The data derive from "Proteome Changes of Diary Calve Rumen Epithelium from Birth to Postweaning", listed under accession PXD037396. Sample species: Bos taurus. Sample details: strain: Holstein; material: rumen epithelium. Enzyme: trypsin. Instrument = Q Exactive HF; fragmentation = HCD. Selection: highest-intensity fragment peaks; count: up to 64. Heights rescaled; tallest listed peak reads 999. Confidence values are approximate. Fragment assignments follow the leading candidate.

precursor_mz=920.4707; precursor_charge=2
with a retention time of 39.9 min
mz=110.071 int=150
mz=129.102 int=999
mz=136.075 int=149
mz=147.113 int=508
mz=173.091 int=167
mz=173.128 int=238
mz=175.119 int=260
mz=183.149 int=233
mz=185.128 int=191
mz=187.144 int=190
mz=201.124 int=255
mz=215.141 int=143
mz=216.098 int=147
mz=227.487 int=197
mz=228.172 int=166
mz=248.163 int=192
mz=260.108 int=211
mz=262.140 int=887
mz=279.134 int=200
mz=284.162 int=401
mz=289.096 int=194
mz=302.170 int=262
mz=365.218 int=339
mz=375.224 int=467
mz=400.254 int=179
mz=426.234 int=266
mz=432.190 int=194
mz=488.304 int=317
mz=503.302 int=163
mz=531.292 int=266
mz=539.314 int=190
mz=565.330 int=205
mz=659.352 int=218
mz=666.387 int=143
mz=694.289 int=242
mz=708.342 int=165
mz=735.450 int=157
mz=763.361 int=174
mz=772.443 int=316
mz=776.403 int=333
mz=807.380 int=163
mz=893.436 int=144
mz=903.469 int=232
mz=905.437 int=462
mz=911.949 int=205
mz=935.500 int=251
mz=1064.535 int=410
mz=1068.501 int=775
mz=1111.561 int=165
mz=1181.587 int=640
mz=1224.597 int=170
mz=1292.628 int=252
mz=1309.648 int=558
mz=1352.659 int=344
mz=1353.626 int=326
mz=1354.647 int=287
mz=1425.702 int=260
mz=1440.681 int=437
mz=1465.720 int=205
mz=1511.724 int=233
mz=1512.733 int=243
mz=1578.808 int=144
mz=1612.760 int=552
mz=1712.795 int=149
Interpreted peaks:
| m/z | ion |
|---|---|
| 129.102 | y1-H2O |
| 136.075 | imm Y |
| 147.113 | y1 |
| 173.091 | internal-TA |
| 173.128 | internal-VT-CO |
| 201.124 | internal-VT |
| 228.172 | b2 |
| 260.108 | internal-MQ |
| 262.140 | y2 |
| 289.096 | internal-C(cam)Q |
| 375.224 | y3 |
| 400.254 | b4 |
| 432.190 | internal-TAMQ |
| 488.304 | y4 |
| 503.302 | a5 |
| 531.292 | b5 |
| 659.352 | b6 |
| 772.443 | b7 |
| 776.403 | y6 |
| 905.437 | y7 |
| 911.949 | prec-NH3^2+ |
| 935.500 | b8 |
| 1064.535 | b9 |
| 1068.501 | y8 |
| 1181.587 | y9 |
| 1224.597 | b10 |
| 1292.628 | y10-NH3 |
| 1309.648 | y10 |
| 1352.659 | b11 |
| 1440.681 | y11 |
| 1465.720 | b12 |
| 1511.724 | y12 |
| 1512.733 | y12 M+1 |
| 1578.808 | b13 |
| 1612.760 | y13 |
Peptide: KVTAMQLYEC(cam)QLIDK
ID confidence: near certain
Close rivals: none found
PTMs: carbamidomethylation on C10
Chemical formula: C80H134N20O25S2
Calculated monoisotopic mass: 1838.9270 Da
Precursor mass error: -0.1 ppm
Intensity explained: 66%
Bond coverage: 13 of 14
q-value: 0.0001
Taxon: Bos taurus
Precursor neutral mass: 1838.927 Da
Stretches of unproven order: K1-V2